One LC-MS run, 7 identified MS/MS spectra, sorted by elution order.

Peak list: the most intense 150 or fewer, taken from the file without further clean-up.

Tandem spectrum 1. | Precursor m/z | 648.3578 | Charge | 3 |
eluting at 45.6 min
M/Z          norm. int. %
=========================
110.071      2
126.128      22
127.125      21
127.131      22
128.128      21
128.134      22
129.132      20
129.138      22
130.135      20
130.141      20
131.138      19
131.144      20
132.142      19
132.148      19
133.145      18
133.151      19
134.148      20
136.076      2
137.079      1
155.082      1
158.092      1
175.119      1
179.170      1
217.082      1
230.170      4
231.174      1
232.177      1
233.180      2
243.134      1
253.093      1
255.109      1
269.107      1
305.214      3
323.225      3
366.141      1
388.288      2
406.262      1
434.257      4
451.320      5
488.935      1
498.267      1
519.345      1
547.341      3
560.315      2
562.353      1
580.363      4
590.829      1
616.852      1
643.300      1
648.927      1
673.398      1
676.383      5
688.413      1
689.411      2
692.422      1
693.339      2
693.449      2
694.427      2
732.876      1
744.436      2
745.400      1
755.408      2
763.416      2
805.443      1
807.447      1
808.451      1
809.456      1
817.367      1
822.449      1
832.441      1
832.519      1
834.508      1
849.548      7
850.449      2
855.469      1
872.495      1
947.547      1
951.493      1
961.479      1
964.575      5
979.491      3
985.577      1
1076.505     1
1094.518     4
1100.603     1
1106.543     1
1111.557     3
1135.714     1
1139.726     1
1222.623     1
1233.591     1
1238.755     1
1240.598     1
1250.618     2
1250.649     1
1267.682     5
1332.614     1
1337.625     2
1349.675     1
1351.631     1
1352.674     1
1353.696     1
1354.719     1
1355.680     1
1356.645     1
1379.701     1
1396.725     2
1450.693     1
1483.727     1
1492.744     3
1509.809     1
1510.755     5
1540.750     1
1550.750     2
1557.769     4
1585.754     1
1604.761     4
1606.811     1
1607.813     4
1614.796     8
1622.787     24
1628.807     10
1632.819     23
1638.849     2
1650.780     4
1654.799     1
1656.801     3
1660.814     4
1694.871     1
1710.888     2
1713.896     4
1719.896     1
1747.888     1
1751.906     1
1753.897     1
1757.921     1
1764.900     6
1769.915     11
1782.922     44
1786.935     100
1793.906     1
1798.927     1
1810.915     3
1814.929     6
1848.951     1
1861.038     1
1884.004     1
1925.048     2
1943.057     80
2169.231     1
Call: [TMTpro]-ELESSEDRLEK[TMTpro] (fairly high)
Precursor mass error: +0.6 ppm
Neutral mass: 1942.052 Da
Order taken from the database: none
Marked peaks: [(451.320, "y_1 +K[TMTpro]"), (580.363, "y_2 +E"), (693.449, "y_3 +L"), (849.548, "y_4 +R"), (964.575, "y_5 +D"), (590.829, "y_7^2+ +SE"), (1267.682, "y_8 +S"), (1396.725, "y_9 +E"), (1509.809, "y_10 +L"), (755.408, "y_10^2+"), (434.257, "b_1 +[TMTpro]-E"), (547.341, "b_2 +L"), (676.383, "b_3 +E"), (763.416, "b_4 +S"), (850.449, "b_5 +S"), (979.491, "b_6 +E"), (1094.518, "b_7 +D"), (1250.618, "b_8 +R"), (1492.744, "b_10 +LE"), (562.353, "y_2-18"), (832.519, "y_4-17"), (947.547, "y_5-17"), (1250.649, "y_8-17"), (1379.701, "y_9-17"), (745.400, "b_4-18"), (832.441, "b_5-18"), (961.479, "b_6-18"), (1076.505, "b_7-18"), (1233.591, "b_8-17"), (406.262, "a_1"), (519.345, "a_2"), (822.449, "a_5"), (951.493, "a_6"), (1222.623, "a_8"), (1943.057, "parent"), (305.214, "intact tag"), (126.128, "reporter"), (127.125, "reporter"), (127.131, "reporter"), (128.128, "reporter"), (128.134, "reporter"), (129.132, "reporter"), (129.138, "reporter"), (130.135, "reporter"), (130.141, "reporter"), (131.138, "reporter"), (131.144, "reporter"), (132.142, "reporter"), (132.148, "reporter"), (133.145, "reporter"), (133.151, "reporter"), (134.148, "reporter")]

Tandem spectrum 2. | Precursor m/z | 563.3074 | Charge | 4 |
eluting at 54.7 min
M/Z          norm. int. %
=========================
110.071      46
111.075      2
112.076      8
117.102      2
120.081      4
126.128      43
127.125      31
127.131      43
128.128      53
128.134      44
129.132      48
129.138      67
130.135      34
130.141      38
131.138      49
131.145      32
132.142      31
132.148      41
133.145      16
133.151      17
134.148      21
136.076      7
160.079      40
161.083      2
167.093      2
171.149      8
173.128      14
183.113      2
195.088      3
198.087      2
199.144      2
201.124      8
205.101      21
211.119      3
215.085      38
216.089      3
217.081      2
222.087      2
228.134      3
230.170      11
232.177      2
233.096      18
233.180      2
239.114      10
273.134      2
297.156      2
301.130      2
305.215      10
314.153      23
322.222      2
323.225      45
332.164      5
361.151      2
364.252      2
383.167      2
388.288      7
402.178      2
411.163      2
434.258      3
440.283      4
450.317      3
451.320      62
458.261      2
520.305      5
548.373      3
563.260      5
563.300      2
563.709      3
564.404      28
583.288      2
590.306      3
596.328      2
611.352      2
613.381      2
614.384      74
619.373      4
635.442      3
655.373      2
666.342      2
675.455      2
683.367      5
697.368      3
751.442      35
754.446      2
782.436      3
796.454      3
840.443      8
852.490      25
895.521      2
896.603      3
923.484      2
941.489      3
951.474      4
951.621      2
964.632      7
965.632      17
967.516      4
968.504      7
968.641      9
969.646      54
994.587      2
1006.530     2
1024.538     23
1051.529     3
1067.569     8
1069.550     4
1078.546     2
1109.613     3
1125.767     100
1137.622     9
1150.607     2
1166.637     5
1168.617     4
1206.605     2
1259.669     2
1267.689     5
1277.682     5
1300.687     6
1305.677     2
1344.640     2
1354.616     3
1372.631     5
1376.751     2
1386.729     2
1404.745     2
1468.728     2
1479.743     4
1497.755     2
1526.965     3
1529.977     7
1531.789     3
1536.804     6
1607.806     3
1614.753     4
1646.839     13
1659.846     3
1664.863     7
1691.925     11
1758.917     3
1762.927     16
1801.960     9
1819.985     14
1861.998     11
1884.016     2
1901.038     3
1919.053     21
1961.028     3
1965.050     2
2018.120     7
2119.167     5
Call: [TMTpro]-MTVVQSYLGDTHYK[TMTpro] (high)
Precursor mass error: -0.3 ppm
Neutral mass: 2249.200 Da
Order taken from the database: M1-S6
Marked peaks: [(451.320, "y_1 +K[TMTpro]"), (614.384, "y_2 +Y"), (751.442, "y_3 +H"), (852.490, "y_4 +T"), (967.516, "y_5 +D"), (1024.538, "y_6 +G"), (1137.622, "y_7 +L"), (1300.687, "y_8 +Y"), (1006.530, "y_6-18"), (1497.755, "y_10-18"), (402.178, "internal THY"), (411.163, "internal GDTH"), (110.071, "immonium H"), (136.076, "immonium Y"), (305.215, "intact tag"), (126.128, "reporter"), (127.125, "reporter"), (127.131, "reporter"), (128.128, "reporter"), (128.134, "reporter"), (129.132, "reporter"), (129.138, "reporter"), (130.135, "reporter"), (130.141, "reporter"), (131.138, "reporter"), (131.145, "reporter"), (132.142, "reporter"), (132.148, "reporter"), (133.145, "reporter"), (133.151, "reporter"), (134.148, "reporter"), (111.075, "immonium H isotope")]

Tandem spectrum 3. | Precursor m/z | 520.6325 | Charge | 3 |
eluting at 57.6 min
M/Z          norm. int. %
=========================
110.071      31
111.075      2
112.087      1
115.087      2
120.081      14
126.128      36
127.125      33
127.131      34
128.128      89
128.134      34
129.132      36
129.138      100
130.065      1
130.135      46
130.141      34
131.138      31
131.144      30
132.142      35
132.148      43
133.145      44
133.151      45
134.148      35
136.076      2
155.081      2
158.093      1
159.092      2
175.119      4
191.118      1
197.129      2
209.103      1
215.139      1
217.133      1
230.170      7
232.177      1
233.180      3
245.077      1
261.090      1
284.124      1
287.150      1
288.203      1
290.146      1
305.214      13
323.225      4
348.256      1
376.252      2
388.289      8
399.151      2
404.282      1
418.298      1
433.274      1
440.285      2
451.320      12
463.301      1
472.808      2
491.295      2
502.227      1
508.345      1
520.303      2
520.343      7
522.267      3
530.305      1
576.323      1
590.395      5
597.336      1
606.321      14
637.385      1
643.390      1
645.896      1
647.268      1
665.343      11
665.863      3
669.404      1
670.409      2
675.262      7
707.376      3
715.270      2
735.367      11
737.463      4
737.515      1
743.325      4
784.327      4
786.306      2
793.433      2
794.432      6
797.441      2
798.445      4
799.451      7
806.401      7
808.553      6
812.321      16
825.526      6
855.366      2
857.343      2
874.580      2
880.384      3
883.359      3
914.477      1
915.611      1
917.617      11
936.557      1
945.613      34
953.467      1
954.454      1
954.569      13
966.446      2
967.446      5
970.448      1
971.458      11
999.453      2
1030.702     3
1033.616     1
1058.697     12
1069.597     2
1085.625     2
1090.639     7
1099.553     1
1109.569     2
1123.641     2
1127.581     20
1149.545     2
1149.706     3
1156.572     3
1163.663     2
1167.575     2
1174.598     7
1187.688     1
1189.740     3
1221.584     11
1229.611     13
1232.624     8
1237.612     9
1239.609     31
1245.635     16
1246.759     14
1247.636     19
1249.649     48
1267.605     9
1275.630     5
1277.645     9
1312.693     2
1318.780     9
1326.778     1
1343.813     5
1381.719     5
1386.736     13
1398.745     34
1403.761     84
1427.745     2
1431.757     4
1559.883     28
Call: [TMTpro]-WDEAFRK[TMTpro] (fairly high)
Precursor mass error: +0.2 ppm
Neutral mass: 1558.876 Da
Order taken from the database: none
Marked peaks: [(451.320, "y_1 +K[TMTpro]"), (825.526, "y_4 +AFR"), (954.569, "y_5 +E"), (1069.597, "y_6 +D"), (491.295, "b_1 +[TMTpro]-W"), (606.321, "b_2 +D"), (735.367, "b_3 +E"), (806.401, "b_4 +A"), (953.467, "b_5 +F"), (1109.569, "b_6 +R"), (590.395, "y_2-17"), (737.463, "y_3-17"), (936.557, "y_5-18"), (463.301, "a_1"), (1559.883, "parent"), (112.087, "immonium R-17"), (120.081, "immonium F"), (159.092, "immonium W"), (305.214, "intact tag"), (126.128, "reporter"), (127.125, "reporter"), (127.131, "reporter"), (128.128, "reporter"), (128.134, "reporter"), (129.132, "reporter"), (129.138, "reporter"), (130.135, "reporter"), (130.141, "reporter"), (131.138, "reporter"), (131.144, "reporter"), (132.142, "reporter"), (132.148, "reporter"), (133.145, "reporter"), (133.151, "reporter"), (134.148, "reporter")]

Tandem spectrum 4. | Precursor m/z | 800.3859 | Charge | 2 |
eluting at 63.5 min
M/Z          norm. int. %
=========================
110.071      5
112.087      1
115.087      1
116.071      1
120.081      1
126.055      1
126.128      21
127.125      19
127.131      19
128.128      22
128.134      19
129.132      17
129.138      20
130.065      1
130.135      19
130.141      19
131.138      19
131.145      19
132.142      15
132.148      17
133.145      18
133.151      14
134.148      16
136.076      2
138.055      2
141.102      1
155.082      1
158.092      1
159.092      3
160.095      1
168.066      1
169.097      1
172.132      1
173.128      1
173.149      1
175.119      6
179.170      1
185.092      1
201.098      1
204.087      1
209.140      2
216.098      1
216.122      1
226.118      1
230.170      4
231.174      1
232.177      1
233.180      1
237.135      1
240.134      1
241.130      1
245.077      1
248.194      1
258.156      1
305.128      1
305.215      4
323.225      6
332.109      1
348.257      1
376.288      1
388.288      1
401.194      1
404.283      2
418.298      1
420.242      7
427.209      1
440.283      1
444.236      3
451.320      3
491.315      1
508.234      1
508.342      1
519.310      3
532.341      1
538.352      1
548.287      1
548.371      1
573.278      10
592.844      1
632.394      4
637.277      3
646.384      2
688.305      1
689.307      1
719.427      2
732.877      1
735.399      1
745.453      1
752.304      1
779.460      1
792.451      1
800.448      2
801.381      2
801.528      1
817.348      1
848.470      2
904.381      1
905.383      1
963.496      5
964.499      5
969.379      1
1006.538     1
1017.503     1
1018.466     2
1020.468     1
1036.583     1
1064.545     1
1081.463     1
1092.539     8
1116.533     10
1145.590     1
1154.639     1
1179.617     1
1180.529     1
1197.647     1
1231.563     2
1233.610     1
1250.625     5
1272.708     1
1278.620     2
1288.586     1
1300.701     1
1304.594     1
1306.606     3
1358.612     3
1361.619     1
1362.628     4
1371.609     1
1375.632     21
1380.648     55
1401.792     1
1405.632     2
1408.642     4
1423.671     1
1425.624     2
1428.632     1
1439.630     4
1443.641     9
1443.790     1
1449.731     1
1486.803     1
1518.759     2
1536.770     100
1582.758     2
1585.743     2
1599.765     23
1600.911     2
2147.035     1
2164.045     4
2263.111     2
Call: [TMTpro]-DVLSEDEWM[Oxidation]R (fairly high)
Precursor mass error: +0.1 ppm
Neutral mass: 1598.757 Da
Order taken from the database: none
Marked peaks: [(175.119, "y_1 +R"), (508.234, "y_3 +WM[Oxidation]"), (637.277, "y_4 +E"), (752.304, "y_5 +D"), (1081.463, "y_8 +LSE"), (1180.529, "y_9 +V"), (420.242, "b_1 +[TMTpro]-D"), (519.310, "b_2 +V"), (632.394, "b_3 +L"), (719.427, "b_4 +S"), (848.470, "b_5 +E"), (963.496, "b_6 +D"), (1092.539, "b_7 +E"), (1278.620, "b_8 +W"), (158.092, "y_1-17"), (258.156, "y_2-64"), (305.128, "y_2-17"), (444.236, "y_3-64"), (573.278, "y_4-64"), (688.305, "y_5-64"), (817.348, "y_6-64"), (904.381, "y_7-64"), (1116.533, "y_9-64"), (491.315, "a_2"), (1064.545, "a_7"), (1250.625, "a_8"), (1599.765, "parent"), (112.087, "immonium R-17"), (159.092, "immonium W"), (305.215, "intact tag"), (126.128, "reporter"), (127.125, "reporter"), (127.131, "reporter"), (128.128, "reporter"), (128.134, "reporter"), (129.132, "reporter"), (129.138, "reporter"), (130.135, "reporter"), (130.141, "reporter"), (131.138, "reporter"), (131.145, "reporter"), (132.142, "reporter"), (132.148, "reporter"), (133.145, "reporter"), (133.151, "reporter"), (134.148, "reporter"), (160.095, "immonium W isotope"), (905.383, "y_7-64 isotope"), (964.499, "b_6 isotope")]

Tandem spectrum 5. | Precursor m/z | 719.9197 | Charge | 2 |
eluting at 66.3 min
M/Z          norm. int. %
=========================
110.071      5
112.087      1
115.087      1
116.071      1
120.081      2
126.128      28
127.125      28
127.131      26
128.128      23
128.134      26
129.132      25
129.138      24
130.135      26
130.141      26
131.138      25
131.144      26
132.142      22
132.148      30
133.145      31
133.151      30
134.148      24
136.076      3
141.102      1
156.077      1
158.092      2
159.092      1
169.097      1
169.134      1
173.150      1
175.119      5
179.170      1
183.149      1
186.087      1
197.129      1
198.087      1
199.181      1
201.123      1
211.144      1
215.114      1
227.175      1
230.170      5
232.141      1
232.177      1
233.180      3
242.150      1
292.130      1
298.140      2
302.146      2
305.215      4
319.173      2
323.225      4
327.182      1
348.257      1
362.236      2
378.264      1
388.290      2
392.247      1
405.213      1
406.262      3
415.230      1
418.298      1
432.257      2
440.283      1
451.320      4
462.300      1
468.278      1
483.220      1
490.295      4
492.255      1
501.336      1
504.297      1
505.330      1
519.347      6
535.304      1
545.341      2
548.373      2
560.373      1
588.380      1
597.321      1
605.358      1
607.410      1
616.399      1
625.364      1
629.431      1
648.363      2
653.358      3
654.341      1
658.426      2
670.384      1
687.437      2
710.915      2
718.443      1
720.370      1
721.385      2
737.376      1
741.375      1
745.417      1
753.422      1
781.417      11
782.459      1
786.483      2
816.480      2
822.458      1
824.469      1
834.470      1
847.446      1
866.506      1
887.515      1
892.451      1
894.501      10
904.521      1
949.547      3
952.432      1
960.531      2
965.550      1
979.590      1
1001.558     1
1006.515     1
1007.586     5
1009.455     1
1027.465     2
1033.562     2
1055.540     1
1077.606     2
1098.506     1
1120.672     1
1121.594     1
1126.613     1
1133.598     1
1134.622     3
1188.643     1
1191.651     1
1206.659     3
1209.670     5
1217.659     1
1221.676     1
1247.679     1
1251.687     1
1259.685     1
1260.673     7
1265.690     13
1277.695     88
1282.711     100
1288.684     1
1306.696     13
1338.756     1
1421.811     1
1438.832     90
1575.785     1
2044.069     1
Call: [TMTpro]-GQYQLLLSGR (fairly high)
Precursor mass error: -1.1 ppm
Neutral mass: 1437.825 Da
Order taken from the database: none
Marked peaks: [(175.119, "y_1 +R"), (232.141, "y_2 +G"), (319.173, "y_3 +S"), (432.257, "y_4 +L"), (545.341, "y_5 +L"), (658.426, "y_6 +L"), (786.483, "y_7 +Q"), (949.547, "y_8 +Y"), (1077.606, "y_9 +Q"), (362.236, "b_1 +[TMTpro]-G"), (490.295, "b_2 +Q"), (653.358, "b_3 +Y"), (781.417, "b_4 +Q"), (894.501, "b_5 +L"), (1007.586, "b_6 +L"), (1120.672, "b_7 +L"), (158.092, "y_1-17"), (215.114, "y_2-17"), (302.146, "y_3-17"), (415.230, "y_4-17"), (462.300, "a_2"), (625.364, "a_3"), (753.422, "a_4"), (866.506, "a_5"), (979.590, "a_6"), (710.915, "parent-18^2+"), (1438.832, "parent"), (112.087, "immonium R-17"), (136.076, "immonium Y"), (305.215, "intact tag"), (126.128, "reporter"), (127.125, "reporter"), (127.131, "reporter"), (128.128, "reporter"), (128.134, "reporter"), (129.132, "reporter"), (129.138, "reporter"), (130.135, "reporter"), (130.141, "reporter"), (131.138, "reporter"), (131.144, "reporter"), (132.142, "reporter"), (132.148, "reporter"), (133.145, "reporter"), (133.151, "reporter"), (134.148, "reporter")]

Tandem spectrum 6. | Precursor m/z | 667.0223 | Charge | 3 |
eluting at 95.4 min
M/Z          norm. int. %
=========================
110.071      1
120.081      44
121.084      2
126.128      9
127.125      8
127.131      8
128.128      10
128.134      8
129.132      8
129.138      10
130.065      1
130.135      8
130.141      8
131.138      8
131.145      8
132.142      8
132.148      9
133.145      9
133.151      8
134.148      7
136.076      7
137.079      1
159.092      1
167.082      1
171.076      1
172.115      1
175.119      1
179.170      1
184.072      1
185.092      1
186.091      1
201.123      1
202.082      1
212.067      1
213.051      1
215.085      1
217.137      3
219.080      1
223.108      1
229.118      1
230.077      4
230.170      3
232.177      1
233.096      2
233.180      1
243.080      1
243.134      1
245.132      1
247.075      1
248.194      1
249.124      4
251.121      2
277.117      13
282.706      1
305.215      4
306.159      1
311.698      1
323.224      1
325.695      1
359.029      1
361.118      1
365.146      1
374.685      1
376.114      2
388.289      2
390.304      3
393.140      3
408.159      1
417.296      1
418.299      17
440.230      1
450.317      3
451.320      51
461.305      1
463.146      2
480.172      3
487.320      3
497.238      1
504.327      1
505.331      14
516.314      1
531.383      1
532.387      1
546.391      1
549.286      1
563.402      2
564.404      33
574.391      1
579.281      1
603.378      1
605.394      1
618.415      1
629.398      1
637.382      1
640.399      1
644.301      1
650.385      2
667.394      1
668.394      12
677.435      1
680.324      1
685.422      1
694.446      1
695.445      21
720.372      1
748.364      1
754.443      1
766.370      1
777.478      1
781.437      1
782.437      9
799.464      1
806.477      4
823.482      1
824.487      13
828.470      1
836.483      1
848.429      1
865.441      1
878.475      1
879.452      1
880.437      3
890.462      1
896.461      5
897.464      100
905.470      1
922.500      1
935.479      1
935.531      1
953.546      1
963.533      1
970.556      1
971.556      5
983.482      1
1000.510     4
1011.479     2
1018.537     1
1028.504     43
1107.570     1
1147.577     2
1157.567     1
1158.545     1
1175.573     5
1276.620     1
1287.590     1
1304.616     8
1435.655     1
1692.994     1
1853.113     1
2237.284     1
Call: [TMTpro]-ISYNDMFEMLK[TMTpro] (high)
Precursor mass error: -0.0 ppm
Neutral mass: 1998.045 Da
Order taken from the database: Y3-N4
Marked peaks: [(451.320, "y_1 +K[TMTpro]"), (564.404, "y_2 +L"), (282.706, "y_2^2+"), (695.445, "y_3 +M"), (824.487, "y_4 +E"), (971.556, "y_5 +F"), (418.299, "b_1 +[TMTpro]-I"), (505.331, "b_2 +S"), (782.437, "b_4 +YN"), (897.464, "b_5 +D"), (1028.504, "b_6 +M"), (1175.573, "b_7 +F"), (1304.616, "b_8 +E"), (1435.655, "b_9 +M"), (546.391, "y_2-18"), (677.435, "y_3-18"), (806.477, "y_4-18"), (953.546, "y_5-18"), (487.320, "b_2-18"), (650.385, "b_3-18"), (879.452, "b_5-18"), (880.437, "b_5-17"), (1011.479, "b_6-17"), (1157.567, "b_7-18"), (1158.545, "b_7-17"), (1287.590, "b_8-17"), (390.304, "a_1"), (640.399, "a_3"), (754.443, "a_4"), (1000.510, "a_6"), (1147.577, "a_7"), (1276.620, "a_8"), (202.082, "internal ND-28"), (217.137, "internal ML-28"), (219.080, "internal DM-28"), (230.077, "internal ND"), (245.132, "internal ML"), (247.075, "internal DM"), (249.124, "internal FE-28"), (277.117, "internal FE"), (361.118, "internal NDM"), (365.146, "internal SYN"), (393.140, "internal YND"), (408.159, "internal MFE"), (480.172, "internal SYND"), (120.081, "immonium F"), (136.076, "immonium Y"), (305.215, "intact tag"), (126.128, "reporter"), (127.125, "reporter"), (127.131, "reporter"), (128.128, "reporter"), (128.134, "reporter"), (129.132, "reporter"), (129.138, "reporter"), (130.135, "reporter"), (130.141, "reporter"), (131.138, "reporter"), (131.145, "reporter"), (132.142, "reporter"), (132.148, "reporter"), (133.145, "reporter"), (133.151, "reporter"), (134.148, "reporter"), (121.084, "immonium F isotope"), (137.079, "immonium Y isotope")]

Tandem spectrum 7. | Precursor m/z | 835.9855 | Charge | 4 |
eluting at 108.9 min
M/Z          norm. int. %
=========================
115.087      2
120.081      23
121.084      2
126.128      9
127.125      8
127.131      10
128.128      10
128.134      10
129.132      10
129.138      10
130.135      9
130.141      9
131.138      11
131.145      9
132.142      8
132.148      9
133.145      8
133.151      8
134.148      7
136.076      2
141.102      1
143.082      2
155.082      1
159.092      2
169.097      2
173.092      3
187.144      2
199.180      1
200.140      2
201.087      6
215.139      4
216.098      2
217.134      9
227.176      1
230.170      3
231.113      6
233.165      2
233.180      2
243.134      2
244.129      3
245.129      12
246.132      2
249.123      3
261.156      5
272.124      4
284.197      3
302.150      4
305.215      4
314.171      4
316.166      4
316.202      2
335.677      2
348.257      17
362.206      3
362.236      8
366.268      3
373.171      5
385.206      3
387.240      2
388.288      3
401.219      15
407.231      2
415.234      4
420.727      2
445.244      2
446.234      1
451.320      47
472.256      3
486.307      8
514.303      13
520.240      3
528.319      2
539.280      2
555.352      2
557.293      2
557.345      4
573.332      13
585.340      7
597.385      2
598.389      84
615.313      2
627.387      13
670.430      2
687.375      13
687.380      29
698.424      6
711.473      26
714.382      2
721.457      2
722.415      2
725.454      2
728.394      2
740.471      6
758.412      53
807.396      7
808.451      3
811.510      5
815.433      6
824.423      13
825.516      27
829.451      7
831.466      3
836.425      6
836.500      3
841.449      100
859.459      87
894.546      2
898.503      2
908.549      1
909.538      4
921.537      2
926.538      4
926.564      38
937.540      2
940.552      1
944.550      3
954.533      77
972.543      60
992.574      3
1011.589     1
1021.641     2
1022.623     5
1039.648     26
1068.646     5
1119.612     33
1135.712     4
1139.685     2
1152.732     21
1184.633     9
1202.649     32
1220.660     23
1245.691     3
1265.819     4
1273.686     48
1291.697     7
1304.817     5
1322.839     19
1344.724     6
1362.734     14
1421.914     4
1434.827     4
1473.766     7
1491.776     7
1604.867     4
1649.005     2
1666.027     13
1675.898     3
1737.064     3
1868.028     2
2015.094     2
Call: [TMTpro]-GPNNATLFTAAEIAPFVGILLTNLFK[TMTpro] (high)
Precursor mass error: +1.1 ppm
Neutral mass: 3339.913 Da
Order taken from the database: P2-N3, P15-F16
Marked peaks: [(451.320, "y_1 +K[TMTpro]"), (598.389, "y_2 +F"), (711.473, "y_3 +L"), (825.516, "y_4 +N"), (926.564, "y_5 +T"), (1039.648, "y_6 +L"), (1152.732, "y_7 +L"), (1265.819, "y_8 +I"), (1322.839, "y_9 +G"), (1421.914, "y_10 +V"), (1666.027, "y_12 +PF"), (1737.064, "y_13 +A"), (362.236, "b_1 +[TMTpro]-G"), (573.332, "b_3 +PN"), (687.375, "b_4 +N"), (758.412, "b_5 +A"), (859.459, "b_6 +T"), (972.543, "b_7 +L"), (1119.612, "b_8 +F"), (1220.660, "b_9 +T"), (1291.697, "b_10 +A"), (1362.734, "b_11 +A"), (1491.776, "b_12 +E"), (1604.867, "b_13 +I"), (1675.898, "b_14 +A"), (908.549, "y_5-18"), (909.538, "y_5-17"), (1021.641, "y_6-18"), (1022.623, "y_6-17"), (1135.712, "y_7-17"), (1304.817, "y_9-18"), (1649.005, "y_12-17"), (841.449, "b_6-18"), (954.533, "b_7-18"), (1202.649, "b_9-18"), (1273.686, "b_10-18"), (1344.724, "b_11-18"), (1473.766, "b_12-18"), (831.466, "a_6"), (944.550, "a_7"), (115.087, "internal AA-28"), (141.102, "internal AP-28"), (143.082, "internal AA"), (155.082, "internal AT-18"), (169.097, "internal AP"), (173.092, "internal AT"), (187.144, "internal TL-28"), (199.180, "internal IL-28"), (201.087, "internal AE"), (215.139, "internal TL"), (216.098, "internal TN"), (217.134, "internal PF-28"), (227.176, "internal IL"), (231.113, "internal FT-18"), (243.134, "internal EI"), (244.129, "internal TAA"), (245.129, "internal PF"), (249.123, "internal FT"), (272.124, "internal AAE"), (284.197, "internal GIL"), (314.171, "internal AEI"), (316.166, "internal APF"), (362.206, "internal TLF"), (373.171, "internal TAAE"), (385.206, "internal AAEI"), (401.219, "internal PFVG"), (415.234, "internal APFV"), (514.303, "internal PFVGI"), (627.387, "internal PFVGIL"), (120.081, "immonium F"), (305.215, "intact tag"), (126.128, "reporter"), (127.125, "reporter"), (127.131, "reporter"), (128.128, "reporter"), (128.134, "reporter"), (129.132, "reporter"), (129.138, "reporter"), (130.135, "reporter"), (130.141, "reporter"), (131.138, "reporter"), (131.145, "reporter"), (132.142, "reporter"), (132.148, "reporter"), (133.145, "reporter"), (133.151, "reporter"), (134.148, "reporter"), (121.084, "immonium F isotope"), (246.132, "internal PF isotope")]

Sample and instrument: Sample source (organism): Rattus norvegicus. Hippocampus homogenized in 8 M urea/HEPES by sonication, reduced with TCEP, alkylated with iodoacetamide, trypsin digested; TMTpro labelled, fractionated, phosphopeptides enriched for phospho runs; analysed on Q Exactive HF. Conditions of this sample: material: hippocampus; time: young adult (8 weeks old at start); tmt mix: ethanol gavage and water gavage rats; fraction: 11. The protease used was trypsin. The peptides were measured on Q Exactive HF.